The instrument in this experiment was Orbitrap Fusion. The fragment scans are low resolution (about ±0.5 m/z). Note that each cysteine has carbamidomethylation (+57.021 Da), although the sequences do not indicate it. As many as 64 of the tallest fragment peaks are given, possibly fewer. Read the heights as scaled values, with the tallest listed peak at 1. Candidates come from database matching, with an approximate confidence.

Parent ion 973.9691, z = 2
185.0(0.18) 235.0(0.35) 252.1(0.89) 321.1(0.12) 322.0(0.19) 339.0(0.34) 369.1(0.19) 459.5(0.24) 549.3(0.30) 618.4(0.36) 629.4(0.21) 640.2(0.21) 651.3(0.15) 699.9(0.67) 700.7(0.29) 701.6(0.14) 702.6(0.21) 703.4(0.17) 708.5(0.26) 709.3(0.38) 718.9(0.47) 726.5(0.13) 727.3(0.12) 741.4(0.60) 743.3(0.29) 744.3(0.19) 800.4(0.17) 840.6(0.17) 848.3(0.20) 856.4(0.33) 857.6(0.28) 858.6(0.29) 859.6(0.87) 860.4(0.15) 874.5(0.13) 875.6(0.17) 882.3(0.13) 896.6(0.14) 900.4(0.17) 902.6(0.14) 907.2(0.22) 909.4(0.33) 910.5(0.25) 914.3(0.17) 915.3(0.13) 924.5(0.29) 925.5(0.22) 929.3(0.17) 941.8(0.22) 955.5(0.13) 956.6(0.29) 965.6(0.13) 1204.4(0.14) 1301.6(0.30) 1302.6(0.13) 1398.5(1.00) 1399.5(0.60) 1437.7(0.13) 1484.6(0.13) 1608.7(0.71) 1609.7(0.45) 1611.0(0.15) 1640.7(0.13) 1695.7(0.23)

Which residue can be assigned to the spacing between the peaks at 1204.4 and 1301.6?
Between the peaks lies a gap of 97.2, matching proline (P), for which the residue mass is 97.1.

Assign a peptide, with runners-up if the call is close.
NHSPLPPPQTNHEEPSR(+10) (0.98)

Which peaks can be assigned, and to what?
  185.0 y1
  235.0 b2-NH3
  252.1 b2
  321.1 b3-H2O
  322.0 b3-NH3
  339.0 b3
  369.1 y3
  549.3 b5
  618.4 a6
  629.4 b6-NH3
  651.3 y11²⁺
  699.9 y12²⁺
  743.3 b7
  848.3 y15²⁺
  1204.4 y10
  1301.6 y11
  1398.5 y12
  1399.5 y12+i
  1608.7 y14
  1609.7 y14+i
  1695.7 y15

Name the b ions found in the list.
b2, b3, b5 and b7.